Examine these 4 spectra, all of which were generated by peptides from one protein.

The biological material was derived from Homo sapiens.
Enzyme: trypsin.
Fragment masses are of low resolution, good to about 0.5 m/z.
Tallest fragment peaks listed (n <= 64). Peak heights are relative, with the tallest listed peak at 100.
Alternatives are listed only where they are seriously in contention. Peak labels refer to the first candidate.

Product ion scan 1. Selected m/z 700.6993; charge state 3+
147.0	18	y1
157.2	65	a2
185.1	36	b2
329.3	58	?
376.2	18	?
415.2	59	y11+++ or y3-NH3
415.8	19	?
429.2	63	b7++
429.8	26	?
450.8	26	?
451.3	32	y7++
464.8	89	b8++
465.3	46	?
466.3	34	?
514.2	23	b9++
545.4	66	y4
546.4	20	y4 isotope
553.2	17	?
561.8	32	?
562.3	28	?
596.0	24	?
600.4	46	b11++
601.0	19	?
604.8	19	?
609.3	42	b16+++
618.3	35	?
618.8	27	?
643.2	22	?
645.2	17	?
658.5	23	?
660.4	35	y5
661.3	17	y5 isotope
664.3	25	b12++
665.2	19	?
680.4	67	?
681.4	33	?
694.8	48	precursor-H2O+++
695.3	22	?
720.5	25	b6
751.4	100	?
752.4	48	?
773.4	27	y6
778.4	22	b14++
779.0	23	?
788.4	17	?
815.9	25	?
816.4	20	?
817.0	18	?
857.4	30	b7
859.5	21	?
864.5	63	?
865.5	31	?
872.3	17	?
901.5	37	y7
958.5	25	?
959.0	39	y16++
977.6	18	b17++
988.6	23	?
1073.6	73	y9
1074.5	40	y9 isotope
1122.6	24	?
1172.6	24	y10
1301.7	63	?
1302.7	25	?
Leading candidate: ALTDRYHAVGDQLDLREK
Confidence in the match: firm
Also possible: none

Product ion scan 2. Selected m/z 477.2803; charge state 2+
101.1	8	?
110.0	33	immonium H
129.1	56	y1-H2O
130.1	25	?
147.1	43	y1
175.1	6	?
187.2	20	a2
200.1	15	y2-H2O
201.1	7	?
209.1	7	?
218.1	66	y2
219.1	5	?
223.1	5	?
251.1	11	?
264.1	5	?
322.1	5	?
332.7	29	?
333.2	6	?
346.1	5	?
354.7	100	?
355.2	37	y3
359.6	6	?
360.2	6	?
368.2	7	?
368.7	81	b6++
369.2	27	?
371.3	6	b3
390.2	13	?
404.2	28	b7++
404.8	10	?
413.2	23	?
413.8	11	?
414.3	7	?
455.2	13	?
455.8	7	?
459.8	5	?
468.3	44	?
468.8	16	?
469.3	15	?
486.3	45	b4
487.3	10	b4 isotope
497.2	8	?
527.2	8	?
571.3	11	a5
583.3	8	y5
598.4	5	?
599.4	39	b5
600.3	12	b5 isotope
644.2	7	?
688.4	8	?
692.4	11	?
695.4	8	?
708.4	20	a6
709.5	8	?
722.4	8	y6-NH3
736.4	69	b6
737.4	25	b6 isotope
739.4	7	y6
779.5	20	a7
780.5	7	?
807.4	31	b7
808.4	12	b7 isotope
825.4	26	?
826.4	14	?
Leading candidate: TLRDLHAK
Confidence in the match: firm
Also possible: none

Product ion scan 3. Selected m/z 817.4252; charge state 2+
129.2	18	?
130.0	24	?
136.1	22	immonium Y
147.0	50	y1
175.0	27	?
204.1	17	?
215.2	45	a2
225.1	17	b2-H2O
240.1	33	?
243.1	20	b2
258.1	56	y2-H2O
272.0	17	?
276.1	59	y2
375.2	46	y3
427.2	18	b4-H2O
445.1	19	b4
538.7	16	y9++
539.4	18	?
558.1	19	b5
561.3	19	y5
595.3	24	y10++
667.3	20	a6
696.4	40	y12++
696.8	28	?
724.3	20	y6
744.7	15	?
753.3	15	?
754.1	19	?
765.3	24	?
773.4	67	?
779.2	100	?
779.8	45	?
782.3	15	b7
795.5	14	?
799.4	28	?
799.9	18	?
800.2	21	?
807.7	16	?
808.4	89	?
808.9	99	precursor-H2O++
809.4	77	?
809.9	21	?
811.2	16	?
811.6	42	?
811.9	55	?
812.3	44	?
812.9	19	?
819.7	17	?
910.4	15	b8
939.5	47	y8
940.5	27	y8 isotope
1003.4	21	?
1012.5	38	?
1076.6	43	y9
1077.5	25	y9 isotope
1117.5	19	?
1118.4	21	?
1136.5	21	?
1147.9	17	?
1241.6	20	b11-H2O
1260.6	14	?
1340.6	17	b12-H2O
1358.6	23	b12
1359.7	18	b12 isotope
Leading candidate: ELSDLHSKYSVVEK
Confidence in the match: firm
Also possible: none

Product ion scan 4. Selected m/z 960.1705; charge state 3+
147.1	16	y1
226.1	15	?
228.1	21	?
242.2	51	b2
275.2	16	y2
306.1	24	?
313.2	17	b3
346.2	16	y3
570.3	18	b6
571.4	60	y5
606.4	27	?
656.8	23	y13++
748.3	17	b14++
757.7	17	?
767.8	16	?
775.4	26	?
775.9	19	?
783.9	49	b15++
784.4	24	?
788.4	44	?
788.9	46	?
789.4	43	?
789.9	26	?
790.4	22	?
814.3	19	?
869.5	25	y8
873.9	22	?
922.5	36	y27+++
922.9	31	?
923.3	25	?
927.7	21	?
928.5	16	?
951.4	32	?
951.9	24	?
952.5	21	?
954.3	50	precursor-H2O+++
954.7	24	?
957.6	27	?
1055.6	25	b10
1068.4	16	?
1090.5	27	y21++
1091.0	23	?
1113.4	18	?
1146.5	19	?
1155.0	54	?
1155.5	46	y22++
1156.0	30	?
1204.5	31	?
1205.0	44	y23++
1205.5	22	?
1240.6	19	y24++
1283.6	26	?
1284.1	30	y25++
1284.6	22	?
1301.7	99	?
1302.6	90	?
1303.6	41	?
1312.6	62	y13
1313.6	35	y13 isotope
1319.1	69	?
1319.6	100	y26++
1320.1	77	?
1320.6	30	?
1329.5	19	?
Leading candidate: LKASAVESLRPSQQAPSGSDLANPQAQK
Confidence in the match: firm
Also possible: none

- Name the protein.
  Envoplakin (EVPL, Q92817).